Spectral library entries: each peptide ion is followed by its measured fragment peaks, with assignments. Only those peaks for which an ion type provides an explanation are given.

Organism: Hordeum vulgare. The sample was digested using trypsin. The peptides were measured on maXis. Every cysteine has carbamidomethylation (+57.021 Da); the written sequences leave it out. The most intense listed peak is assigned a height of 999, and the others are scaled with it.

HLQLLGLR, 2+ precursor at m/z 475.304
  251.153[224] "b2"
  271.178[168] "y2-NH3"
  284.198[139] "internal LLG"
  288.205[90] "y2"
  323.191[98] "b6-NH3^2"
  328.199[329] "y3-NH3"
  345.227[184] "y3"
  355.236[233] "internal LQL"
  361.202[500] "b3-H2O"
  441.283[199] "y4-NH3"
  458.313[316] "y4"
  492.296[161] "b4"
  571.397[380] "y5"
  682.428[282] "y6-NH3"
  699.456[999] "y6"
  812.539[606] "y7"
P(correct): 0.99